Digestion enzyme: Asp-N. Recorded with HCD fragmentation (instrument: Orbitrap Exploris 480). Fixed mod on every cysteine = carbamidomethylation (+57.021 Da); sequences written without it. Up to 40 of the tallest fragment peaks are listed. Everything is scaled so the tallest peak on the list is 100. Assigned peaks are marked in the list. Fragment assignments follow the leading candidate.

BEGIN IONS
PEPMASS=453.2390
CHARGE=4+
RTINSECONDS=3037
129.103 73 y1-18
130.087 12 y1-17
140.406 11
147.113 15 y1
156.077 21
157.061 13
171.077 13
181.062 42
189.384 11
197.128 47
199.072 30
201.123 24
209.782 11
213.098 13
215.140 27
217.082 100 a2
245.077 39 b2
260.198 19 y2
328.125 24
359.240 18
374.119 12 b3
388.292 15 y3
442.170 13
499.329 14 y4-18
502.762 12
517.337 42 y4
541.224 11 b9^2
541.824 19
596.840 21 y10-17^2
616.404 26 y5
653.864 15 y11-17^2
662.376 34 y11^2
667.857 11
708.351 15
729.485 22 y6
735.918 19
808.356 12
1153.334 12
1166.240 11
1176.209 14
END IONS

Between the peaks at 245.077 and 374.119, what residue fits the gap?
Gap 129.042: glutamate (E), residue mass 129.043.

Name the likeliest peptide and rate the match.
DEEINQHSQLVEKLK 99%

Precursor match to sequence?
m/z (calc) = 453.2390; error = 0.0 ppm.

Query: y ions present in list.
y1, y2, y3, y4, y5, y6 and y11.

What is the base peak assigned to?
Ion: a2. m/z: 217.082. Corresponds to the first 2 residues (DE), charge 1+, minus CO.

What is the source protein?
Kinesin-like protein (LOC113504608, A0A7E5WR31), residues 440 to 454.